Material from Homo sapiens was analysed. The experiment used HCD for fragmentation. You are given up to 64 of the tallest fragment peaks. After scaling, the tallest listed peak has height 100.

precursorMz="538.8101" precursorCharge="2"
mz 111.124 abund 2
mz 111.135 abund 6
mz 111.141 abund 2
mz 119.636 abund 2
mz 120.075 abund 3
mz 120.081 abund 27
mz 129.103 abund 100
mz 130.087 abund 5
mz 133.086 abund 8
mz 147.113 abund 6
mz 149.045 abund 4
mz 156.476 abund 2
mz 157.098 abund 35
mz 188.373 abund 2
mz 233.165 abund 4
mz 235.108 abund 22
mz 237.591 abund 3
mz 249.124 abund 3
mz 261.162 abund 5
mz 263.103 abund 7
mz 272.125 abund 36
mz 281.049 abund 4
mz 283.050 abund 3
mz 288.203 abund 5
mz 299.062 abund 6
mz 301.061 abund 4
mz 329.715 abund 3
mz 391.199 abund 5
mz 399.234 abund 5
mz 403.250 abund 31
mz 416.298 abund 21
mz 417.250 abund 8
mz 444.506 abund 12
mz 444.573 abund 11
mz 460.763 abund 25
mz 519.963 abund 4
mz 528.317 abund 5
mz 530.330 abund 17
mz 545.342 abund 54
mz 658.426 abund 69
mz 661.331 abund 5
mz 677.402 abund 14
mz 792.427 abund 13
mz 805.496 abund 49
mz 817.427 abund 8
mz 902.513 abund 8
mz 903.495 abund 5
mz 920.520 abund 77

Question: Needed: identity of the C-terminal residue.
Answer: Lysine [K].

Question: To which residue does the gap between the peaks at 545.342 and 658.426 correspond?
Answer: The peaks are 113.084 apart, matching leucine or isoleucine (L/I) with residue mass 113.084.

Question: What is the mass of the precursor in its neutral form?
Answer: 1075.606 Da, found by subtracting 1.00728 from the m/z and multiplying the difference by 2.

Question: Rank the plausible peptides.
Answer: (+43.01)-LDFLKRNK, probability 90%

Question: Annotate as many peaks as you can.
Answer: immonium F (120.08), a1 (129.10), y1-NH3 (130.09), y1 (147.11), b1 (157.10), b2 (272.13), y5 2+ (329.72), a3 (391.20), y6 2+ (403.25), y3 (417.25), y7 2+ (460.76), y4-NH3 (528.32), y4 (545.34), y5 (658.43), y6 (805.50), y7-H2O (902.51), y7-NH3 (903.50), y7 (920.52)

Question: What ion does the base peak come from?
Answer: m/z 129.103 is due to a1, that is, the first residue (L), charge 1+, minus CO.